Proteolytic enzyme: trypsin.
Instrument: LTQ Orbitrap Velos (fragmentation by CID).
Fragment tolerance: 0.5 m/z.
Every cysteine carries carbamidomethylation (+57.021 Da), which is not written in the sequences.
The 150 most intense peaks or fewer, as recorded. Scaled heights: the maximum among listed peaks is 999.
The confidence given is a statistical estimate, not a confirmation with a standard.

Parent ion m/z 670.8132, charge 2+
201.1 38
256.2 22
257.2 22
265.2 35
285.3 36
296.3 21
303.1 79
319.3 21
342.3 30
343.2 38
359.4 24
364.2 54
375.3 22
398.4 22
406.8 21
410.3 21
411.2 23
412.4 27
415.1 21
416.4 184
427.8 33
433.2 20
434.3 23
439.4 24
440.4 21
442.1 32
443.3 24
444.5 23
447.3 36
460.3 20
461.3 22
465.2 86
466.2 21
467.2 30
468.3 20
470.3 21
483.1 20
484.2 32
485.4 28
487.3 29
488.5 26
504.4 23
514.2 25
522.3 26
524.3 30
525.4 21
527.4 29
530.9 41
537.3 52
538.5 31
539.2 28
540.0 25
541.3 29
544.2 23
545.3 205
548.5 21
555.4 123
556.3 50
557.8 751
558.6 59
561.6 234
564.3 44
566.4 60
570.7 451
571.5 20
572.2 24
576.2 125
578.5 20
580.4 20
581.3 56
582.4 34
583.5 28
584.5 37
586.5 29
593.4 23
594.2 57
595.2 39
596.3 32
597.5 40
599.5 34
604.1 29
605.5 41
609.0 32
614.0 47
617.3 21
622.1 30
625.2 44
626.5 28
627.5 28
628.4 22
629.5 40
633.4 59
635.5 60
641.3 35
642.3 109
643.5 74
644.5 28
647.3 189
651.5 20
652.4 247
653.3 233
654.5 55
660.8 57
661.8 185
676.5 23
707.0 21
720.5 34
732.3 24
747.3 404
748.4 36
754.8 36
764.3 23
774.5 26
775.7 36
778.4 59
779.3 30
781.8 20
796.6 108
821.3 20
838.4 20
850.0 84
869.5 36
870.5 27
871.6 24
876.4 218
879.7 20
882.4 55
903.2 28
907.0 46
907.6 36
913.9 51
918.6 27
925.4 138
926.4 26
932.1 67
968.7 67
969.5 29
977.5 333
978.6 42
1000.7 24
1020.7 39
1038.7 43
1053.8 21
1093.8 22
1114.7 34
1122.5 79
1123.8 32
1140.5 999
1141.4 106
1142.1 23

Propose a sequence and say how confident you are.
TVYTEAMEIFH
Chance of being right: 99%
Lower-ranked matches: -

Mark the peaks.
201.1 [b2] | 303.1 [y2] | 364.2 [b3] | 416.4 [y3] | 447.3 [b4-H2O] | 465.2 [b4] | 466.2 [b4 M+1] | 545.3 [y4] | 570.7 [y9(2+)] | 576.2 [b5-H2O] | 594.2 [b5] | 647.3 [b6-H2O] | 661.8 [parent-H2O(2+)] | 747.3 [y6] | 748.4 [y6 M+1] | 778.4 [b7-H2O] | 779.3 [b7-H2O M+1] | 876.4 [y7] | 925.4 [b8] | 926.4 [b8 M+1] | 977.5 [y8] | 978.6 [y8 M+1] | 1122.5 [y9-H2O] | 1140.5 [y9] | 1141.4 [y9 M+1]

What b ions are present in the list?
b2, b3, b4, b5 and b8.

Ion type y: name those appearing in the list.
y2, y3, y4, y6, y7, y8 and y9.

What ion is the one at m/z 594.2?
The ion observed at m/z 594.2 is b5. It represents the first 5 residues (TVYTE), charge 1+.